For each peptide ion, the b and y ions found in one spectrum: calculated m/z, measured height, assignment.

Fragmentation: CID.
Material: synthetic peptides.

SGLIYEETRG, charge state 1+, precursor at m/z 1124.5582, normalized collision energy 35
333.188 290 y3
371.229 20 b4
462.231 539 y4
534.292 30 b5
591.273 100 y5
663.335 140 b6
754.337 320 y6
792.377 170 b7
867.421 160 y7
893.425 100 b8
980.505 330 y8
1037.526 70 y9
1049.526 999 b9

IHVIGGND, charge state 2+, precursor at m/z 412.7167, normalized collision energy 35
134.045 172 y1
248.088 138 y2
251.150 138 b2
305.109 34 y3
346.198 207 b7 2+
350.219 379 b3
356.175 103 y7 2+
362.131 896 y4
463.303 999 b4
475.215 207 y5
520.324 138 b5
574.283 69 y6
577.346 172 b6
691.389 551 b7
711.342 34 y7

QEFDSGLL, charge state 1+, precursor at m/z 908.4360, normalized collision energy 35
389.239 97 y4
405.177 69 b3
504.266 28 y5
520.204 208 b4
607.236 97 b5
651.335 153 y6
664.257 166 b6
777.341 999 b7

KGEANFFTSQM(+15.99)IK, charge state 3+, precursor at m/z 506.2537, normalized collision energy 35
147.113 50 y1
158.087 10 b3 2+
186.124 30 b2
260.197 90 y2
268.149 30 y4 2+
311.665 170 y5 2+
315.166 30 b3
324.161 70 b6 2+
362.189 569 y6 2+
386.203 160 b4
397.695 649 b7 2+
407.232 180 y3
435.723 450 y7 2+
448.219 869 b8 2+
491.735 340 b9 2+
500.246 999 b5
535.291 380 y4
555.764 160 b10 2+
566.279 40 y9 2+
601.797 60 y10 2+
622.323 699 y5
629.282 280 b11 2+
647.315 639 b6
666.319 659 y11 2+
685.824 500 b12 2+
694.829 50 y12 2+
723.371 659 y6
794.383 320 b7
870.439 70 y7
895.431 40 b8

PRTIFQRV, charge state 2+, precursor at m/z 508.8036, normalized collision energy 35
234.650 20 b4 2+
254.161 100 b2
274.187 10 y2
331.703 20 y5 2+
355.209 50 b3
372.214 10 b6 2+
382.227 10 y6 2+
402.246 50 y3
450.264 999 b7 2+
460.277 959 y7 2+
468.293 90 b4
549.314 50 y4
615.361 60 b5
662.398 50 y5
743.420 80 b6
763.446 190 y6
899.521 30 b7

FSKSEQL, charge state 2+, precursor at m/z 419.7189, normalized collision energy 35
132.102 230 y1
225.621 10 b4 2+
235.108 420 b2
260.160 100 y2
290.142 20 b5 2+
346.185 300 y6 2+
354.172 819 b6 2+
363.203 170 b3
389.203 40 y3
450.235 30 b4
476.235 60 y4
579.277 200 b5
604.330 639 y5
691.362 340 y6
707.336 999 b6

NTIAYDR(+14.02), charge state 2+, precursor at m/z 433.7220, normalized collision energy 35
189.135 20 y1
216.098 340 b2
304.162 20 y2
326.177 30 y5 2+
329.182 340 b3
376.701 30 y6 2+
400.219 150 b4
467.225 220 y3
538.262 999 y4
563.282 10 b5
651.346 749 y5
678.309 10 b6